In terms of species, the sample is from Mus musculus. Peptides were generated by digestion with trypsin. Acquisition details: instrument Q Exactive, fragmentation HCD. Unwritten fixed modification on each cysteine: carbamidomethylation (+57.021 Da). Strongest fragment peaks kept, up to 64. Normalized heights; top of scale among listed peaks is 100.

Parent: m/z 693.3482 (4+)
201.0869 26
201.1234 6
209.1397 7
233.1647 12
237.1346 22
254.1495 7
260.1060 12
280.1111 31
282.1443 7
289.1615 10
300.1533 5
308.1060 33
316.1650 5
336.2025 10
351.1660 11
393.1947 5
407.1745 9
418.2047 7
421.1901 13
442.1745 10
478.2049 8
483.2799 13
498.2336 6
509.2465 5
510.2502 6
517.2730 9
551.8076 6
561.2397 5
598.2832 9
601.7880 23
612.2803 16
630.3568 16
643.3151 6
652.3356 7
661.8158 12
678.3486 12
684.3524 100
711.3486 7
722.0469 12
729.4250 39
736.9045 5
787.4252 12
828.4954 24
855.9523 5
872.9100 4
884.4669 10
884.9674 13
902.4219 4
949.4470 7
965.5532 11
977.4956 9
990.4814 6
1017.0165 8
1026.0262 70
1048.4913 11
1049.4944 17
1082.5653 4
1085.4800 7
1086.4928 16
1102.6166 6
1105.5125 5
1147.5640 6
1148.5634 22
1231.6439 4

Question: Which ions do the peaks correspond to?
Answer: b2 = 201.0869 | internal-HV-CO = 209.1397 | internal-HV = 237.1346 | internal-VC = 260.1060 | internal-CF-CO = 280.1111 | b3-H2O = 282.1443 | y3 = 289.1615 | b3 = 300.1533 | internal-CF = 308.1060 | internal-HVV = 336.2025 | internal-VCF = 407.1745 | y4 = 418.2047 | internal-CFI = 421.1901 | b4-H2O = 442.1745 | internal-PGEGH = 478.2049 | y9++ = 483.2799 | y5 = 517.2730 | y10++ = 551.8076 | y6 = 630.3568 | y19+++ = 684.3524 | y20+++ = 722.0469 | y7 = 729.4250 | y13++ = 736.9045 | y14++ = 787.4252 | y8 = 828.4954 | y15++ = 855.9523 | y16++ = 884.4669 | y16++ isotope = 884.9674 | y9 = 965.5532 | y18++ = 977.4956 | y19-H2O++ = 1017.0165 | y19++ = 1026.0262 | y20++ = 1082.5653 | y10 = 1102.6166 | y11 = 1231.6439

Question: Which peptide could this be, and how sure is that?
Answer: EAVCFIPGEGHTLQEHHVVLVEGGR
Estimated probability: 0.99
Other contenders: none close

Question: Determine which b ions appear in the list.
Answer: b2 and b3.